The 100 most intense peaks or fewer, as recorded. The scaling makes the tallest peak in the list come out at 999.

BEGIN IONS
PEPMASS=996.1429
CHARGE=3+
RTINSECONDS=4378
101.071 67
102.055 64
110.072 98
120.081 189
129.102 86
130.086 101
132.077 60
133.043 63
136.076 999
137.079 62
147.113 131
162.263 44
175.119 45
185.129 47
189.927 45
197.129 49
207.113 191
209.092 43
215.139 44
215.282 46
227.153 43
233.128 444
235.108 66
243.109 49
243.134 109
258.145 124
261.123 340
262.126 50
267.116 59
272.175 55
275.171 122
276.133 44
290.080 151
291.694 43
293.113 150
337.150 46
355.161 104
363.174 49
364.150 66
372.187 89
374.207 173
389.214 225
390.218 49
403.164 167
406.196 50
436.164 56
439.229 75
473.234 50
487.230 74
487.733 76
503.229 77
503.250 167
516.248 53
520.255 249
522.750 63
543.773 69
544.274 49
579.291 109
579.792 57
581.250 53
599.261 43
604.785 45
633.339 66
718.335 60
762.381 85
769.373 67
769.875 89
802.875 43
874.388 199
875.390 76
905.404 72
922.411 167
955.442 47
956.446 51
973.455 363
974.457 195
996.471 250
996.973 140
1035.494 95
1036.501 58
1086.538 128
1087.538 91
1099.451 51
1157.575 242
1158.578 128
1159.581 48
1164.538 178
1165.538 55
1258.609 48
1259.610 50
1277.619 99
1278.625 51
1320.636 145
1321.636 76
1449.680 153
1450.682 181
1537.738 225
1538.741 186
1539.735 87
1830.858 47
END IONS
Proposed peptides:
  LSHTC(cam)FQVLAYEPYLELC(cam)EIMNQK	0.99
Modifications: carbamidomethylation on C5 and carbamidomethylation on C18 | Error: -0.2 ppm | Intensity explained: 86% | Bonds covered: 18 of 23 | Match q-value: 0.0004 | From protein: 4-aminobutyrate aminotransferase GabT (gabT, P22256) | Location: 73-96 | Precursor neutral mass: 2985.407 Da
Peaks accounted for:
147.113	y1
275.171	y2
389.214	y3
520.255	y4
633.339	y5
762.381	y6
922.411	y7
1035.494	y8
1164.538	y9
1277.619	y10
1537.738	y12
769.373	y12 2+
439.229	b4
599.261	b5
874.388	b7
973.455	b8
487.230	b8 2+
1086.538	b9
543.773	b9 2+
1157.575	b10
579.291	b10 2+
1320.636	b11
1449.680	b12
129.102	y1-H2O
130.086	y1-NH3
258.145	y2-NH3
372.187	y3-NH3
503.229	y4-NH3
1259.610	y10-H2O
581.250	b5-H2O
955.442	b8-H2O
185.129	internal-LA
207.113	internal-AY-CO
215.139	internal-LE-CO
233.128	internal-PY-CO
235.108	internal-AY
243.109	internal-NQ
243.134	internal-LE
261.123	internal-PY
276.133	internal-FQ
290.080	internal-C(cam)E
293.113	internal-YE
364.150	internal-AYE
374.207	internal-PYL
403.164	internal-ELC(cam)
406.196	internal-YLE
436.164	internal-C(cam)FQ
503.250	internal-EPYL
516.248	internal-LELC(cam)
101.071	imm(Q)
102.055	imm(E)
110.072	imm(H)
120.081	imm(F)
133.043	imm(C(cam))
136.076	imm(Y)
137.079	imm(Y) M+1
262.126	internal-PY M+1
390.218	y3 M+1
487.733	b8 2+ M+1
544.274	b9 2+ M+1
579.792	b10 2+ M+1
769.875	y12 2+ M+1
875.390	b7 M+1
956.446	b8-H2O M+1
974.457	b8 M+1
1036.501	y8 M+1
1087.538	b9 M+1
1158.578	b10 M+1
1159.581	b10 M+2
1165.538	y9 M+1
1278.625	y10 M+1
1321.636	b11 M+1
1450.682	b12 M+1
1538.741	y12 M+1
1539.735	y12 M+2

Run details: The material is from Escherichia coli. Proteolysis: trypsin. Data were collected on Q Exactive.